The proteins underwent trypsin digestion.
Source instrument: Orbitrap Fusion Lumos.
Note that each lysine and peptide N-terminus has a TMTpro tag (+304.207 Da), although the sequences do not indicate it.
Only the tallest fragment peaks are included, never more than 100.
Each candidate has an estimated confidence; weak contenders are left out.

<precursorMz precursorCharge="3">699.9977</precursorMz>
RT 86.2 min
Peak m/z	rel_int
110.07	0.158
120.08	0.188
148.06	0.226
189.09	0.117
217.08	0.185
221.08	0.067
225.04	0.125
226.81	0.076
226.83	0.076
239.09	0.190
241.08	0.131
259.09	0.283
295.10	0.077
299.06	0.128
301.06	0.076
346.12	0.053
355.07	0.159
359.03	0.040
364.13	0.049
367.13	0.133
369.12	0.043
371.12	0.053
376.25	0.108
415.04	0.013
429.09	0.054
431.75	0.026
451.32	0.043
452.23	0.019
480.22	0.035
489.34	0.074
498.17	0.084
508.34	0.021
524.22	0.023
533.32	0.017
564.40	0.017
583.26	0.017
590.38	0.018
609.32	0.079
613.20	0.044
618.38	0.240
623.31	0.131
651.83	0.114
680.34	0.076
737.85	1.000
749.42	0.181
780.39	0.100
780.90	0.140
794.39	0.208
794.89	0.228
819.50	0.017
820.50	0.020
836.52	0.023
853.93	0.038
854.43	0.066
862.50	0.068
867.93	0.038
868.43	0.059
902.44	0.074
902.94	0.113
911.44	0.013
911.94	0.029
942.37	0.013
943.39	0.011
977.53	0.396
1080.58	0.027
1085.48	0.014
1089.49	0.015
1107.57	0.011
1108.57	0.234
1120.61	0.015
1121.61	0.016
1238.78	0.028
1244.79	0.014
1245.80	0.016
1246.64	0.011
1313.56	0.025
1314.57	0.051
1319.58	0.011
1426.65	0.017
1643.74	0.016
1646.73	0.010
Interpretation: ALEMIDMHGGDLFSEE, 99%
Modified residues: only the fixed ones
Peak labels:
mz,ion
110.07,imm. H
120.08,imm. F
148.06,y1
189.09,internal SE-28
217.08,internal SE
259.09,y2-18
346.12,y3-18
364.13,y3
367.13,internal HGGD
376.25,b1
489.34,b2
590.38,a3
618.38,b3
623.31,b8^2
651.83,b9^2
680.34,b10^2
737.85,b11^2
749.42,b4
794.39,b12^2
794.89,b12^2 M+1
862.50,b5
867.93,b13^2
868.43,b13^2 M+1
902.44,b14-18^2
902.94,b14-18^2 M+1
911.44,b14^2
911.94,b14^2 M+1
977.53,b6
1080.58,a7
1108.57,b7